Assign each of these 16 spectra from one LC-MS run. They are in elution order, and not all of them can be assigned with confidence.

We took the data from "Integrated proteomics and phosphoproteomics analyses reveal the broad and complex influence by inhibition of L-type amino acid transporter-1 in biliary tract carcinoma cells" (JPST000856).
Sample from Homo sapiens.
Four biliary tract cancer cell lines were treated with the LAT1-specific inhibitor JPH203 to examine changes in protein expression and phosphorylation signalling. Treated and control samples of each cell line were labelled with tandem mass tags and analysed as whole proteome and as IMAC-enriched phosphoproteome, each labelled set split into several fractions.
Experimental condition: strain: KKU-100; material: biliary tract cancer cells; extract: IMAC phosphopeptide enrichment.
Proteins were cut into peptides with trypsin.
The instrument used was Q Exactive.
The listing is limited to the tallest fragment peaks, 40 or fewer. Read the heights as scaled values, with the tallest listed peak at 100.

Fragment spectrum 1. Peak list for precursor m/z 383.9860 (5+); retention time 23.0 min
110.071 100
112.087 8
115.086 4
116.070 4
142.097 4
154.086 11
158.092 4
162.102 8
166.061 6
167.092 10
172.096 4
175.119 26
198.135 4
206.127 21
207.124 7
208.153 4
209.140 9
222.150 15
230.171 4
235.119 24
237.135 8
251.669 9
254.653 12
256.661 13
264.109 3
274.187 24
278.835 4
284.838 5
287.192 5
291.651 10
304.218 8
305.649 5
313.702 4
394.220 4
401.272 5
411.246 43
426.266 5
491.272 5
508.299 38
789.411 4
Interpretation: (tmt)-GRS(ph)PRS(ph)PSGHPHVR (90%) / (tmt)-GRS(ph)PRSPS(ph)GHPHVR (10%)
The doubt is over which residue is modified.
Formula: C71[13C]4H125N28[15N]O26P2
Monoisotopic mass: 1914.8930 Da
Mass error: +0.3 ppm
Stretches of unproven order: P4-P7, S8-H10
Assigned peaks (top candidate):
110.071	imm. H
112.087	imm. R-NH3
158.092	y1-NH3
175.119	y1
206.127	y3²⁺
207.124	internal HP-CO
209.140	internal HV-CO
222.150	b2²⁺
230.171	whole tag
235.119	internal HP
237.135	internal HV
254.653	y4²⁺
256.661	b3-H3PO4²⁺
274.187	y2
287.192	b1
305.649	b3²⁺
394.220	y3-NH3
411.246	y3
426.266	b2-NH3
491.272	y4-NH3
508.299	y4
789.411	y7

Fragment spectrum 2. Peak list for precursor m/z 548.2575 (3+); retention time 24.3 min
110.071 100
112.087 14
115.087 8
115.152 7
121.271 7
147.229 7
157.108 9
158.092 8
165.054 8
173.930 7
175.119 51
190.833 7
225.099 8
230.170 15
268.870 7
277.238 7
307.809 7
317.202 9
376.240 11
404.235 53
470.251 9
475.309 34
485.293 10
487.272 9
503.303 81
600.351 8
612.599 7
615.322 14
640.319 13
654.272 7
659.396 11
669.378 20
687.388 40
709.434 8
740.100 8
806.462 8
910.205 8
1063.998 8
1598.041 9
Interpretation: (tmt)-SSVPSHSM(ox)S(ph)SRR (50%) / (tmt)-SSVPSHSM(ox)SS(ph)RR (30%) / (tmt)-SSVPSHS(ph)M(ox)SSRR (15%)
The doubt is over which residue is modified.
Assigned peaks (top candidate):
110.071	imm. H
112.087	imm. R-NH3
157.108	y1-H2O
158.092	y1-NH3
175.119	y1
225.099	internal SH
230.170	whole tag
317.202	b1
376.240	a2
404.235	b2
475.309	a3
485.293	b3-H2O
487.272	y4-H3PO4
503.303	b3
600.351	b4
659.396	a5
669.378	b5-H2O
687.388	b5

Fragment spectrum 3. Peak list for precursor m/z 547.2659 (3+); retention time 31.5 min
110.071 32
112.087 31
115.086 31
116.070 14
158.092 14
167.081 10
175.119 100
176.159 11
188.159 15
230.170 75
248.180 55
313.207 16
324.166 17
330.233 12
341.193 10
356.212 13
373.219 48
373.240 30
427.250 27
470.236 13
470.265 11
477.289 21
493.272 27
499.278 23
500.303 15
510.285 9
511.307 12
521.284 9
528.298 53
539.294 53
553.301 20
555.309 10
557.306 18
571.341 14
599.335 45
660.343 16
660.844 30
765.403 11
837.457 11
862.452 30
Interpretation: (tmt)-M(ox)NTAPSRPS(ph)PTR (65%) / (tmt)-M(ox)NTAPS(ph)RPSPTR (15%) / (tmt)-M(ox)NT(ph)APSRPSPTR (10%)
The doubt is over which residue is modified.
Assigned peaks (top candidate):
112.087	imm. R-NH3
158.092	y1-NH3
175.119	y1
230.170	whole tag
341.193	internal PSR
373.219	y3
427.250	b2-CH4SO
528.298	b3-CH4SO
539.294	y5-H3PO4
599.335	b4-CH4SO

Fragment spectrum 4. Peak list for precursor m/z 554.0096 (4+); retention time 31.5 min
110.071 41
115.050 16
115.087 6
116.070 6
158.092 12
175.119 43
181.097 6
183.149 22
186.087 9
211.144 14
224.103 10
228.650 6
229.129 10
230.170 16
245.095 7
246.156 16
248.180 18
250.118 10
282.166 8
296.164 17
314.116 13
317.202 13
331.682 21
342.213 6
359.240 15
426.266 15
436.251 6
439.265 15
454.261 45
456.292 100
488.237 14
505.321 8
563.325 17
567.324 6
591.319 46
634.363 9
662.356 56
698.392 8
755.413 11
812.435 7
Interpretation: (tmt)-SHHAPM(ox)S(ph)PGSSGGGGQPLAR (95%)
Formula: C85[13C]4H143N29[15N]O32PS
Monoisotopic mass: 2212.0048 Da
Mass error: +2.0 ppm
Stretches of unproven order: P5-S11, G14-Q16
Assigned peaks:
110.071	imm. H
115.050	internal GG
158.092	y1-NH3
175.119	y1
183.149	internal PL-CO
186.087	internal GQ
211.144	internal PL
228.650	y4²⁺
229.129	y2-NH3
230.170	whole tag
245.095	internal PM(ox)
246.156	y2
296.164	b3²⁺
317.202	b1
331.682	b4²⁺
342.213	y3-NH3
359.240	y3
426.266	a2
436.251	b2-H2O
439.265	y4-NH3
454.261	b2
456.292	y4
488.237	b7-H3PO4²⁺
563.325	a3
567.324	y5-NH3
591.319	b3
634.363	a4
662.356	b4
698.392	y7
755.413	y8
812.435	y9

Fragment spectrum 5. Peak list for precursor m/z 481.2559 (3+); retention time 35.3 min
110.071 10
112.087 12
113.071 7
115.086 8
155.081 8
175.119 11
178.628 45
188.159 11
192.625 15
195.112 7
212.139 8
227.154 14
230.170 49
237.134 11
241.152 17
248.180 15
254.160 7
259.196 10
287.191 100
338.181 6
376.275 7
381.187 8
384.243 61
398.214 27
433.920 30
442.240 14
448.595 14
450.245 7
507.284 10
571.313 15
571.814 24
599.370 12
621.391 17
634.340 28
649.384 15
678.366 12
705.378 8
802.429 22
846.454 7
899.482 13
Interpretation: (tmt)-GPPPAPRPTS(ph)R (55%) / (tmt)-GPPPAPRPT(ph)SR (40%)
The doubt is over which residue is modified.
Assigned peaks (top candidate):
112.087	imm. R-NH3
175.119	y1
230.170	whole tag
259.196	a1
287.191	b1
384.243	b2
442.240	y4-H3PO4
448.595	precursor-H3PO4³⁺
621.391	a5
649.384	b5

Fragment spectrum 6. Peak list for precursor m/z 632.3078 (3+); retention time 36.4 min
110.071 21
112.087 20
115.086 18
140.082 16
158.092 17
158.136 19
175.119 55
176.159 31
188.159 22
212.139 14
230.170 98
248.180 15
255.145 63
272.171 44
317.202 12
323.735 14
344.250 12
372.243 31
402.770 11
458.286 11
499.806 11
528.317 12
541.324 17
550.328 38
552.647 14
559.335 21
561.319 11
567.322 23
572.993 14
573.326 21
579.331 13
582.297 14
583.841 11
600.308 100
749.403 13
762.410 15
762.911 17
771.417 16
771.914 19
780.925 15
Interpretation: (tmt)-SK(tmt)S(ph)ATTT(ph)PSGSPR (50%) / (tmt)-SK(tmt)S(ph)ATTTPSGS(ph)PR (15%) / (tmt)-SK(tmt)S(ph)ATT(ph)TPSGSPR (10%) / (tmt)-SK(tmt)SAT(ph)TT(ph)PSGSPR (5%) / none of these (20%)
The doubt is over which residue is modified.
Assigned peaks (top candidate):
112.087	imm. R-NH3
158.092	y1-NH3
175.119	y1
230.170	whole tag
255.145	y2-NH3
272.171	y2
317.202	b1
372.243	b3-H3PO4²⁺
458.286	b5-H3PO4²⁺
582.297	y6-H2O
600.308	y6

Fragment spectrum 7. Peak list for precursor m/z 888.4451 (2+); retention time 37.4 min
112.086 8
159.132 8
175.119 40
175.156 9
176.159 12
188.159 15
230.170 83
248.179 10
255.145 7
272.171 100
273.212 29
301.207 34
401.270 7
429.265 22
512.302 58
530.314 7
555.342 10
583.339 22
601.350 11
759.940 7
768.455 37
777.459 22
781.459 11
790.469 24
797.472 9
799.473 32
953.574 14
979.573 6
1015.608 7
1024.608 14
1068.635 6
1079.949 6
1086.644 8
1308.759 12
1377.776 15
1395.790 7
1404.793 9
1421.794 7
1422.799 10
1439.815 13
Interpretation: (tmt)-AQT(ph)APTK(tmt)TS(ph)PR (35%) / (tmt)-AQTAPT(ph)K(tmt)TS(ph)PR (35%) / (tmt)-AQTAPTK(tmt)T(ph)S(ph)PR (15%) / (tmt)-AQT(ph)APT(ph)K(tmt)TSPR (5%)
The doubt is over which residue is modified.
Assigned peaks (top candidate):
112.086	imm. R-NH3
175.119	y1
230.170	whole tag
255.145	y2-NH3
272.171	y2
273.212	a1
301.207	b1
401.270	a2
429.265	b2
512.302	b3-H3PO4
583.339	b4-H3PO4
1068.635	y8-H3PO4

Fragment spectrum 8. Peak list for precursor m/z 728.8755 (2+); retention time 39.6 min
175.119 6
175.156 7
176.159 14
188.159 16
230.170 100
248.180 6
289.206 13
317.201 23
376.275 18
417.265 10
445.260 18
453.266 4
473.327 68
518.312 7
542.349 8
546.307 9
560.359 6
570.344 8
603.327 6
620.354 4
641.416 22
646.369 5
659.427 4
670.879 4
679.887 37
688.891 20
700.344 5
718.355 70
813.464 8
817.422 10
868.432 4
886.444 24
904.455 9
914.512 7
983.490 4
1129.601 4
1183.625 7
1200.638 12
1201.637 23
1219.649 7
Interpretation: (tmt)-SQTGDVS(ph)PK(tmt) (99%)
Formula: C53[13C]8H104N13[15N]2O23P
Monoisotopic mass: 1455.7376 Da
Mass error: -0.8 ppm
Stretches of unproven order: none
Assigned peaks:
230.170	whole tag
289.206	a1
317.201	b1
376.275	y1
417.265	a2
445.260	b2
473.327	y2
518.312	a3
542.349	y3-H3PO4
546.307	b3
603.327	b4
641.416	y4-H3PO4
679.887	precursor-H3PO4²⁺
700.344	b5-H2O
718.355	b5
813.464	y6-H3PO4
817.422	b6
886.444	b7-H3PO4
914.512	y7-H3PO4
983.490	b8-H3PO4

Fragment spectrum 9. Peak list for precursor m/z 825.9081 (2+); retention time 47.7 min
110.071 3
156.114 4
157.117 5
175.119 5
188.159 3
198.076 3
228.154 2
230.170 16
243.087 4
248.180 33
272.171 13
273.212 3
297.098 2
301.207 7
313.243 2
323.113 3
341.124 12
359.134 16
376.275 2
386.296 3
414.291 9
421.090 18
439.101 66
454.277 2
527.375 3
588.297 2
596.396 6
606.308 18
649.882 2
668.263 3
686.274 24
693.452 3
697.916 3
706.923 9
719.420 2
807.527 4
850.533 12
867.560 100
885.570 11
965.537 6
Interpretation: (tmt)-ALFASPSPDPS(ph)PR (65%) / (tmt)-ALFASPS(ph)PDPSPR (15%) / (tmt)-ALFAS(ph)PSPDPSPR (5%)
The doubt is over which residue is modified.
Assigned peaks (top candidate):
175.119	y1
230.170	whole tag
272.171	y2
273.212	a1
301.207	b1
386.296	a2
414.291	b2

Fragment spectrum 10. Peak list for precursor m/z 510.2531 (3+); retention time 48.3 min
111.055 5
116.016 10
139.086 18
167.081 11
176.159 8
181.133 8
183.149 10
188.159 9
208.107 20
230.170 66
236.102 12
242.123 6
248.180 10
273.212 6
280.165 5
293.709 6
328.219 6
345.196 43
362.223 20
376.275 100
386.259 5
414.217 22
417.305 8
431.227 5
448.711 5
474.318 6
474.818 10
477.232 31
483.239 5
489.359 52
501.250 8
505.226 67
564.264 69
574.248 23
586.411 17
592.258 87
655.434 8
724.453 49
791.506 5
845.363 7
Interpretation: (tmt)-DC(cam)SPSS(ph)PLK(tmt) (95%)
Formula: C56[13C]8H108N13[15N]2O23PS
Monoisotopic mass: 1527.7410 Da
Mass error: -2.3 ppm
Stretches of unproven order: P4-S6
Assigned peaks:
230.170	whole tag
293.709	y3²⁺
328.219	y4-H3PO4²⁺
345.196	b1
376.275	y1
477.232	a2
489.359	y2
505.226	b2
564.264	a3
574.248	b3-H2O
586.411	y3
592.258	b3
655.434	y4-H3PO4
845.363	b6-H3PO4

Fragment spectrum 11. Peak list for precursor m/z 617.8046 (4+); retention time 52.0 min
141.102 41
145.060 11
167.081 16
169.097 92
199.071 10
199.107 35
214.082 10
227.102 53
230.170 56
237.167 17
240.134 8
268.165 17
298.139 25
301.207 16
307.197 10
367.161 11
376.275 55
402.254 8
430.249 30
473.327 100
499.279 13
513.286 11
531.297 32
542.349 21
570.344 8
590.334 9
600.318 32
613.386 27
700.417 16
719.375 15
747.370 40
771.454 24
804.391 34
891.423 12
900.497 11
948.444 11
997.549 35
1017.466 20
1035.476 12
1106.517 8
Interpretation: (tmt)-AETSEGSGSAPAVPEASAS(ph)PK(tmt) (99%)
Formula: C95[13C]8H169N24[15N]2O41P
Monoisotopic mass: 2467.1885 Da
Mass error: +0.3 ppm
Stretches of unproven order: S4-E5, P11-S19
Assigned peaks:
141.102	internal AP-CO
145.060	internal GS
169.097	internal AP
199.107	internal PE-CO
227.102	internal PE
230.170	whole tag
237.167	y2²⁺
240.134	internal APA
268.165	internal PAV
298.139	internal PEA
301.207	b1
307.197	y4-H3PO4²⁺
376.275	y1
402.254	a2
430.249	b2
473.327	y2
499.279	y8-H3PO4²⁺
513.286	b3-H2O
531.297	b3
542.349	y3-H3PO4
600.318	b4-H2O
613.386	y4-H3PO4
700.417	y5-H3PO4
719.375	a5
747.370	b5
771.454	y6-H3PO4
804.391	b6
891.423	b7
900.497	y7-H3PO4
948.444	b8
997.549	y8-H3PO4
1017.466	b9-H2O
1035.476	b9
1106.517	b10

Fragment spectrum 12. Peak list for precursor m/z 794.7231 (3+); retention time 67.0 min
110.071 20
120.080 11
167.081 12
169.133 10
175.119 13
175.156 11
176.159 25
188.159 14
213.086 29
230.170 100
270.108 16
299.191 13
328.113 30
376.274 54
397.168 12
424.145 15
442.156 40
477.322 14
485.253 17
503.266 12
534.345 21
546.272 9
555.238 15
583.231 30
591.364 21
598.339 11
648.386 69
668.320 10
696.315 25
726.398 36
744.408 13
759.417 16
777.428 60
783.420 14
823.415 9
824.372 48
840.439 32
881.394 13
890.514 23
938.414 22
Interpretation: (tmt)-S(ph)GELQGGPDDNLIEGGGTK(tmt) (99%)
Formula: C91[13C]8H163N24[15N]2O39P
Monoisotopic mass: 2381.1517 Da
Mass error: -1.8 ppm
Stretches of unproven order: G2-E3, P8-L12
Assigned peaks:
213.086	internal PD
230.170	whole tag
270.108	internal GPD
328.113	internal PDD
376.274	y1
397.168	b1
442.156	internal PDDN
477.322	y2
485.253	b3-H3PO4
534.345	y3
555.238	a3
583.231	b3
591.364	y4
598.339	b4-H3PO4
648.386	y5
668.320	a4
696.315	b4
726.398	b5-H3PO4
759.417	y6-H2O
777.428	y6
783.420	b6-H3PO4
824.372	b5
840.439	b7-H3PO4
881.394	b6
890.514	y7
938.414	b7

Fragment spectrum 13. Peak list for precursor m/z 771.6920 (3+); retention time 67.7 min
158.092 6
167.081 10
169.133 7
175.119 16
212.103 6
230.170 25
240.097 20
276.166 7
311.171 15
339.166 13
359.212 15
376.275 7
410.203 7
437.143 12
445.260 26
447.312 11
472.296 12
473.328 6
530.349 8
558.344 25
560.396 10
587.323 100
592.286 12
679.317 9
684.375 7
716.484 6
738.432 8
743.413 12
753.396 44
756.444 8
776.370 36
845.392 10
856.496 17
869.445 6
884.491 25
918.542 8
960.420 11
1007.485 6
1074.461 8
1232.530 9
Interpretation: (tmt)-ELDPSLVSANDS(ph)PSGMQTR (99%)
Formula: C89[13C]4H155N25[15N]O38PS
Monoisotopic mass: 2312.0558 Da
Mass error: -0.7 ppm
Stretches of unproven order: S5-L6, V7-S12, G15-Q17
Assigned peaks:
158.092	y1-NH3
175.119	y1
230.170	whole tag
276.166	y2
359.212	b1
472.296	b2
587.323	b3
592.286	y5
679.317	y6
684.375	b4
753.396	b5-H2O
776.370	y7
845.392	y8-H3PO4
856.496	a6
884.491	b6
960.420	y9-H3PO4
1074.461	y10-H3PO4
1232.530	y12-H3PO4

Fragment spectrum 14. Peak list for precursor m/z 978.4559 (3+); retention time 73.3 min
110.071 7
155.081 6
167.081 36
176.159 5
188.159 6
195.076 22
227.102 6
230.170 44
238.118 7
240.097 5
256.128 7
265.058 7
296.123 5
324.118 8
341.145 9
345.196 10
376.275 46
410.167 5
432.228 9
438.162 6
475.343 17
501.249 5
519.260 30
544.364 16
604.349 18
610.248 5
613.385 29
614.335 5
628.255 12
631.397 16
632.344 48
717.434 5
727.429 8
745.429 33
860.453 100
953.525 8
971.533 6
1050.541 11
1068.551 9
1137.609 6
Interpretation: (tmt)-DSSIIDPGTEQDLPS(ph)PENSS(ph)VK(tmt) (60%) / (tmt)-DSSIIDPGT(ph)EQDLPSPENSS(ph)VK(tmt) (30%)
The doubt is over which residue is modified.
Assigned peaks (top candidate):
155.081	internal PG
227.102	internal PE
230.170	whole tag
238.118	internal PGT-H2O
256.128	internal PGT
265.058	internal PS(ph)
341.145	internal PEN
345.196	b1
376.275	y1
432.228	b2
475.343	y2
501.249	b3-H2O
519.260	b3
544.364	y3-H3PO4
604.349	a4
610.248	y8-NH3²⁺
614.335	b4-H2O
628.255	internal PGTEQD
631.397	y4-H3PO4
632.344	b4
717.434	a5
745.429	b5
860.453	b6
971.533	y7-H3PO4

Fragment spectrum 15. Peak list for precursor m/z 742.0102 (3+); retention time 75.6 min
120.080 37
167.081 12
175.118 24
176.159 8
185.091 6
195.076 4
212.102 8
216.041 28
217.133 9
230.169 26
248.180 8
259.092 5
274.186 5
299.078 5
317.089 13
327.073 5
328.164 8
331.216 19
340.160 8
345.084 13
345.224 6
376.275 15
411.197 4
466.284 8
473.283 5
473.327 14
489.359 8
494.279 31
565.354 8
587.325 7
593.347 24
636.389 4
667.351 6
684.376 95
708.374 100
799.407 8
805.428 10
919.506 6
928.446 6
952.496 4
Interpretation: (tmt)-TYVDPFTY(ph)EDPNQAVR (60%) / (tmt)-TYVDPFT(ph)YEDPNQAVR (35%)
The doubt is over which residue is modified.
Assigned peaks (top candidate):
120.080	imm. F
175.118	y1
212.102	internal PN
216.041	imm. Y(ph)
230.169	whole tag
274.186	y2
317.089	internal TY(ph)-CO
327.073	internal TY(ph)-H2O
331.216	b1
340.160	internal PNQ
345.084	internal TY(ph)
345.224	y3
411.197	internal PNQA
466.284	a2
473.283	y4
494.279	b2
565.354	a3
587.325	y5
593.347	b3
667.351	y6-NH3
684.376	y6
708.374	b4
799.407	y7
805.428	b5
928.446	y8
952.496	b6

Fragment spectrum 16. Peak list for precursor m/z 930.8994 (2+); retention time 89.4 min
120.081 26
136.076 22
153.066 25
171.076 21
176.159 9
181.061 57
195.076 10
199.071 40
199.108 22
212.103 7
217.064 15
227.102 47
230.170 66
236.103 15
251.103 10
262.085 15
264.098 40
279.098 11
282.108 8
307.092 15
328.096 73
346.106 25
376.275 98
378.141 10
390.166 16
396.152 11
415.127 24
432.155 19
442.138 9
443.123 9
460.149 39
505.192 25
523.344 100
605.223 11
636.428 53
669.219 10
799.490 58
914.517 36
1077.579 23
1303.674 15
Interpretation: (ac)-SS(ph)M(ox)NPEYDYLFK(tmt) (55%) / (ac)-S(ph)SM(ox)NPEYDYLFK(tmt) (45%)
The doubt is over which residue is modified.
Assigned peaks (top candidate):
120.081	imm. F
136.076	imm. Y
199.071	b2-H3PO4
199.108	internal PE-CO
212.103	internal NP
227.102	internal PE
230.170	whole tag
251.103	internal YD-CO
262.085	internal M(ox)N
279.098	internal YD
346.106	b3-H3PO4
376.275	y1
390.166	internal PEY
460.149	b4-H3PO4
505.192	internal PEYD
523.344	y2
636.428	y3
799.490	y4
914.517	y5
1077.579	y6
1303.674	y8